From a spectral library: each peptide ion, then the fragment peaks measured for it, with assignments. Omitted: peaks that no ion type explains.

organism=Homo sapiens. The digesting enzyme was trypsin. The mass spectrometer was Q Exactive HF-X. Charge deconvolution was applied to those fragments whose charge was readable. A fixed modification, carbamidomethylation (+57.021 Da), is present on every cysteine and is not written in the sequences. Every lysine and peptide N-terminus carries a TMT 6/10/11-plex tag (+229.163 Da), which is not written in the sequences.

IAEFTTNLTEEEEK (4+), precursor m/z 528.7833
102.055  467 imm(E)
120.081  633 imm(F)
185.093  72 internal TT-H2O
200.140  74 internal NL-CO
203.103  84 internal TT
213.088  99 internal TE-H2O
215.140  35 internal LT
216.099  144 internal TN
228.135  43 internal NL
230.171  436 cleaved tag
231.098  125 internal TE
241.083  184 internal EE-H2O
244.158  121 y2-H2O++
259.093  82 internal EE
311.172  67 internal TNL-H2O
315.260  85 a1
329.183  39 internal TNL
343.255  206 b1
376.277  999 y1
386.298  33 a2
414.293  311 b2
487.309  181 y2-H2O
505.320  545 y2
515.341  116 a3
543.336  840 b3
616.353  91 y3-H2O
634.363  196 y3
662.409  81 a4
690.405  330 b4
745.396  54 y4-H2O
763.408  98 y4
773.442  159 b5-H2O
791.452  165 b5
874.490  154 b6-H2O
892.448  41 y5
892.502  39 b6
988.533  107 b7-H2O
993.497  55 y6
1006.543  106 b7
Reliability: high

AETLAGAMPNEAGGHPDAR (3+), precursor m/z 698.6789
104.053  369 imm(M)
110.072  289 imm(H)
175.119  334 y1
184.109  61 internal PN-CO
212.104  293 internal PN
230.171  926 cleaved tag
246.157  821 y2
301.208  79 b1
341.146  211 internal PNE
430.252  140 b2
441.211  61 y4-NH3
458.237  230 y4
503.304  102 a3
531.299  313 b3
595.297  59 y5
616.389  70 a4
626.373  101 b4-H2O
635.292  63 y6-NH3
644.383  450 b4
652.317  59 y6
709.340  291 y7
715.420  476 b5
772.443  999 b6
780.377  309 y8
815.485  203 a7
843.481  713 b7
909.421  131 y9
974.520  178 b8
1023.463  159 y10
1103.490  78 y11-NH3
1120.517  435 y11
Reliability: high